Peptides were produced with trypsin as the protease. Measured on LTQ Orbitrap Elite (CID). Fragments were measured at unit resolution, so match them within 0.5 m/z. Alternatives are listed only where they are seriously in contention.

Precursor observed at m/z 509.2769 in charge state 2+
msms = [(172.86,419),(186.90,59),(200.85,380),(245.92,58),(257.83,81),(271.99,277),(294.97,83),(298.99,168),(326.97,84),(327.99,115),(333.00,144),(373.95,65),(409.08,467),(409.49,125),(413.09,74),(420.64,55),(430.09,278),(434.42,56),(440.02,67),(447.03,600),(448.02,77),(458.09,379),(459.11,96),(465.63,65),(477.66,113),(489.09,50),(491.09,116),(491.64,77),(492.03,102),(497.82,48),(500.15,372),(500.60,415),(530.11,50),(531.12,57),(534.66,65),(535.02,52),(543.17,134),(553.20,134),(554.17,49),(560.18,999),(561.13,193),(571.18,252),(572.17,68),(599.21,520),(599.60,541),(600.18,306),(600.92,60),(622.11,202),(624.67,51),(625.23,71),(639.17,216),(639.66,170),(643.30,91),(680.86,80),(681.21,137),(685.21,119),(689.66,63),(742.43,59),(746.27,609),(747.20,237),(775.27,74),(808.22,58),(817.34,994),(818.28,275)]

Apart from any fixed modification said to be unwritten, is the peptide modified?
No.

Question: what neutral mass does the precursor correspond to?
Result 1016.539 Da; calc: (m/z − 1.00728) × 2.

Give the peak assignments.
m/z 245.92: y2 +AR
m/z 333.00: y3 +S
m/z 447.03: y4 +N
m/z 560.18: y5 +L
m/z 746.27: y6 +W
m/z 817.34: y7 +A
m/z 409.08: y7^2
m/z 465.63: y8^2 +L
m/z 200.85: b2 +SL
m/z 271.99: b3 +A
m/z 458.09: b4 +W
m/z 571.18: b5 +L
m/z 685.21: b6 +N
m/z 440.02: b4-18
m/z 553.20: b5-18
m/z 172.86: a2
m/z 430.09: y4-17 or a4
m/z 543.17: y5-17 or a5
m/z 500.60: parent-18^2
m/z 448.02: y4+i
m/z 459.11: b4+i
m/z 554.17: b5-18+i
m/z 561.13: y5+i
m/z 572.17: b5+i
m/z 747.20: y6+i
m/z 818.28: y7+i

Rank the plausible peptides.
SLAWLNSAR
Match confidence: 99%

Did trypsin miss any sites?
No.